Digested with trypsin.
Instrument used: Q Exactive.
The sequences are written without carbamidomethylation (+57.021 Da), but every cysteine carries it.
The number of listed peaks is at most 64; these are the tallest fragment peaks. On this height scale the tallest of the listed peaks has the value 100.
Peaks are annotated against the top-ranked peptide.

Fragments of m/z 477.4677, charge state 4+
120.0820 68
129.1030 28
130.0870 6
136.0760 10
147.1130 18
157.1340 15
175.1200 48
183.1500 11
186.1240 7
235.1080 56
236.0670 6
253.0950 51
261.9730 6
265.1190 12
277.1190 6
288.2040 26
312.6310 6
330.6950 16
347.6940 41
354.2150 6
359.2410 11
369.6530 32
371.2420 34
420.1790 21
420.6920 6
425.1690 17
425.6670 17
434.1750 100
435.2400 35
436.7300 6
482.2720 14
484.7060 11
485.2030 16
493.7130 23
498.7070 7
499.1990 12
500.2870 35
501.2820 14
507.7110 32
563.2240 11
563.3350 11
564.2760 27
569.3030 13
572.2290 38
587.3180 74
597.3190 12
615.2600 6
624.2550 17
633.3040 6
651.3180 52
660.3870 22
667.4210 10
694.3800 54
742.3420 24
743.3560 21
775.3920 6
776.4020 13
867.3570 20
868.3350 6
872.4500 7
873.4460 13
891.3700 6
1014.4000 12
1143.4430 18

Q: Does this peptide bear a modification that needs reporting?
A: Affirmative: oxidation on M13.

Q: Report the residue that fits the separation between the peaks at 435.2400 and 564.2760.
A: The residue matching the gap of 129.0360 is glutamate (E), residue mass 129.0426.

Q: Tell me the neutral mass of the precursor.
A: With 1.00728 as the proton mass, (m/z − 1.00728) × 4 = 1905.842 Da.

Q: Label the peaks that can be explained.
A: 175.12 is y1 | 288.20 is y2 | 435.24 is y3 | 564.28 is y4 | 651.32 is y5 | 253.10 is b2 | 624.26 is b5 | 312.63 is b5++ | 369.65 is b6++ | 434.18 is b7++ | 1014.40 is b8 | 507.71 is b8++ | 1143.44 is b9 | 572.23 is b9++ | 371.24 is y3-CH4SO | 500.29 is y4-CH4SO | 587.32 is y5-CH4SO | 633.30 is y5-H2O | 425.17 is b7-H2O++ | 425.67 is b7-NH3++ | 498.71 is b8-H2O++ | 499.20 is b8-NH3++ | 563.22 is b9-H2O++ | 235.11 is int SF | 277.12 is int EF | 120.08 is imm. F

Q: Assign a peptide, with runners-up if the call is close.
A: DHSFHNEFEISEM(+15.99)LR
Confidence: very high, 99%
Also possible: none in contention

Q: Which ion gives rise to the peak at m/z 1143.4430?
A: Peak at m/z 1143.4430, assigned b9: the first 9 residues (DHSFHNEFE), charge 1+.

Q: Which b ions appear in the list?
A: b2, b5, b6, b7, b8 and b9.

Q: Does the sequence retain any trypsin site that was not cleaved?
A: No.

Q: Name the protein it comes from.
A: Glutamate decarboxylase 2 (GAD2, Q42472), residues 381 to 395; number of other genes with the same peptide: 1.